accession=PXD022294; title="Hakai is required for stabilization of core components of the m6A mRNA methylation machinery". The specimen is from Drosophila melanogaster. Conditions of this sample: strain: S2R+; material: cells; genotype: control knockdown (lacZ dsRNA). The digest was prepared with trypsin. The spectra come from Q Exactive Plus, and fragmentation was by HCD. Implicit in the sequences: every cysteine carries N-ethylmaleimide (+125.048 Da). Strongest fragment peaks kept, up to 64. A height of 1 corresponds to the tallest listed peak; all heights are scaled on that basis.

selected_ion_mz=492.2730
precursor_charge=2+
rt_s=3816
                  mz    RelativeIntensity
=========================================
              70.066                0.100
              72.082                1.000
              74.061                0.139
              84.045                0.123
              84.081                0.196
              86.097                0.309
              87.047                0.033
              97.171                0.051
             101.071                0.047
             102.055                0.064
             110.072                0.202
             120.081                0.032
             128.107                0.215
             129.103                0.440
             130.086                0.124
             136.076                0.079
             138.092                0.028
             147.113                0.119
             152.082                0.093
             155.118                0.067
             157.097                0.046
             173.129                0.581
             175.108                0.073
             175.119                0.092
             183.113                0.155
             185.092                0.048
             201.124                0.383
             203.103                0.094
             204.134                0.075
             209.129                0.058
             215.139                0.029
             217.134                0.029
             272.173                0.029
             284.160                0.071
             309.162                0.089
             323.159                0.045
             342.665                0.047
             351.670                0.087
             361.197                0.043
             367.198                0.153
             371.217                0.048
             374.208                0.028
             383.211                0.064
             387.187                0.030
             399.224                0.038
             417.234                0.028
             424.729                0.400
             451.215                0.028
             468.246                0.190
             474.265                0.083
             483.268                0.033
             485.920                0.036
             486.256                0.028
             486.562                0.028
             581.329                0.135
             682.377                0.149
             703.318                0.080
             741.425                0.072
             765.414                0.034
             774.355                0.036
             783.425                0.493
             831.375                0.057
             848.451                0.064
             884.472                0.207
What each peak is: 147.113 y1; 204.134 y2; 367.198 y3; 468.246 y4; 581.329 y5; 682.377 y6; 783.425 y7; 884.472 y8; 201.124 b2; 129.103 y1-18; 130.086 y1-17; 451.215 y4-17; 765.414 y7-18; 383.211 y7-18^2+; 183.113 b2-18; 284.160 b3-18; 173.129 a2; 483.268 p-18^2+; 175.108 internal TT-28; 185.092 internal TT-18; 203.103 internal TT; 215.139 internal TL; 417.234 internal TTTL; 72.082 imm V; 74.061 imm T; 84.081 imm K-17; 86.097 imm L/I; 136.076 imm Y
Best match: VTTTLTYGK
How sure: 0.99
Formula: C44H74N10O15; Mass error: -2.1 ppm; Share of listed intensity explained: 67%; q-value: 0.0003; From protein: Disco-interacting protein 2 (DIP2, Q9W0S9); Protein positions: 475-483; Precursor neutral mass: 982.531 Da